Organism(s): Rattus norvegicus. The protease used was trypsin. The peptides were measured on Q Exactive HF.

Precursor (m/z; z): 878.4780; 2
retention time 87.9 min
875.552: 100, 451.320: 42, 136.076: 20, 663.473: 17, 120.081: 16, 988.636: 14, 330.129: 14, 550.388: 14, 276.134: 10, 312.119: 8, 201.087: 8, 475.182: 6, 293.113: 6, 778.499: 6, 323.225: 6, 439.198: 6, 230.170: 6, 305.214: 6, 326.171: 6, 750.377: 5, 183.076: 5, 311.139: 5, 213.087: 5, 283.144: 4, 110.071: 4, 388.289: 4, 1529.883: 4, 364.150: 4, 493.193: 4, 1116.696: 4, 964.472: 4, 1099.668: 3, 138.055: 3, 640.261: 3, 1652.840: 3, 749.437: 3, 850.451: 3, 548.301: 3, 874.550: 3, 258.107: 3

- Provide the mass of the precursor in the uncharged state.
  Multiplying (m/z − 1.00728) by 2 gives a neutral mass of 1754.941 Da.

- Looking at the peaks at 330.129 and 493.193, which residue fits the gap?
  The distance between the peaks is 163.064, which fits the residue mass of tyrosine (Y), 163.063.

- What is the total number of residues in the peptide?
  Number of residues: 12.

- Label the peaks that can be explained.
    451.320 y1 +K[TMTpro]
  550.388 y2 +V
  663.473 y3 +L
  778.499 y4 +D
  875.552 y5 +P
  988.636 y6 +L
  1116.696 y7 +Q
  201.087 b2 +EA
  330.129 b3 +E
  493.193 b4 +Y
  640.261 b5 +F
  1099.668 y7-NH3
  183.076 b2-H2O
  312.119 b3-H2O
  475.182 b4-H2O
  213.087 int(PD)
  276.134 int(FQ)
  283.144 int(YF-CO)
  293.113 int(EY)
  311.139 int(YF)
  326.171 int(LPD)
  364.150 int(AEY)
  439.198 int(YFQ)
  120.081 imm(F)
  136.076 imm(Y)
  305.214 whole tag

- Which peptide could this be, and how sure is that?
  EAEYFQLPDLVK[TMTpro] [secure]

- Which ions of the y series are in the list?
  y1, y2, y3, y4, y5, y6 and y7.

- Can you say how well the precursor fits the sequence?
  The theoretical value, m/z 878.4780, yields a relative error of -0.1 ppm.

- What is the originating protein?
  Potassium channel tetramerization domain containing 16 (Kctd16, A0ABK0M5I7), residues 109 to 120.